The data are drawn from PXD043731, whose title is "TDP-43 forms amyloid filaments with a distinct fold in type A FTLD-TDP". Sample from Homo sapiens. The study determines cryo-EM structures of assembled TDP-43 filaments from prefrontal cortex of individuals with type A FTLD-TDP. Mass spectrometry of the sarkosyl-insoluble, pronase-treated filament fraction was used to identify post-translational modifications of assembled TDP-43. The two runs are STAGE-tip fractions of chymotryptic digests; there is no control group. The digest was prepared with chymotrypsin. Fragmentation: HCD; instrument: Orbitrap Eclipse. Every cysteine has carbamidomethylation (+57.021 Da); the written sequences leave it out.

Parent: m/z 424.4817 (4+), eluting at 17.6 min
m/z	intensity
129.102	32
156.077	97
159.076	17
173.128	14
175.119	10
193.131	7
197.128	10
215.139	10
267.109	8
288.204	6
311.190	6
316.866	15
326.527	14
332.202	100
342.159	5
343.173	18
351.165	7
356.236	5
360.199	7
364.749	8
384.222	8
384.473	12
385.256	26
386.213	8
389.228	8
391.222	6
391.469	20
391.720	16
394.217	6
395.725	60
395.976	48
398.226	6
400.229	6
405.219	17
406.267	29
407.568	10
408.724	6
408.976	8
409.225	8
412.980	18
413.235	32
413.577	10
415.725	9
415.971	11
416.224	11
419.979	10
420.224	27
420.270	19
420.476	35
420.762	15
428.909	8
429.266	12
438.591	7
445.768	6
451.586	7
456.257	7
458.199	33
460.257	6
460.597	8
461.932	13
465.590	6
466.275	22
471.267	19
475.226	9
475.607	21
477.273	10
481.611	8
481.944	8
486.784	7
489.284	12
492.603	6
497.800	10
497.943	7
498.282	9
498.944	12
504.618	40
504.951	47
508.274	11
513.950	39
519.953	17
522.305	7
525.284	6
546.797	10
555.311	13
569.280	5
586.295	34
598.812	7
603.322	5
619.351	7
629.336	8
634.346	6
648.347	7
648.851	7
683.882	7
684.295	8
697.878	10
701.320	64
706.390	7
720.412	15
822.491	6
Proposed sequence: DARDKDSIRRVVQH (very high)
Formula: C69H119N27O23
Monoisotopic mass: 1693.8972 Da
Precursor mass error: +0.3 ppm
Matched intensity: 48%
Cleavages seen: 8 of 13
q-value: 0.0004
From protein: NADH dehydrogenase [ubiquinone] 1 alpha subcomplex subunit 9, mitochondrial (NDUFA9, Q16795)
Peptide ends: one end was not made by the enzyme
Residues whose order the peaks leave open: A2-R3, S7-R10
Identified fragments: 156.077 = y1; 497.800 = y8^2; 332.202 = y8^3; 555.311 = y9^2; 451.586 = y11^3; 395.725 = y13^4; 343.173 = b3; 458.199 = b4; 586.295 = b5; 701.320 = b6; 351.165 = b6^2; 405.219 = b10^3; 706.390 = b12^2; 471.267 = b12^3; 513.950 = b13^3; 267.109 = y2-17; 389.228 = y6-17^2; 445.768 = y7-17^2; 489.284 = y8-17^2; 546.797 = y9-17^2; 684.295 = b6-17; 342.159 = b6-18^2; 598.812 = b10-17^2; 648.347 = b11-17^2; 697.878 = b12-17^2; 159.076 = a2; 419.979 = prec-18^4; 420.224 = prec-17^4; 400.229 = internal-RDK; 395.976 = y13^4+i; 420.476 = prec-17^4+i; 648.851 = b11-17^2+i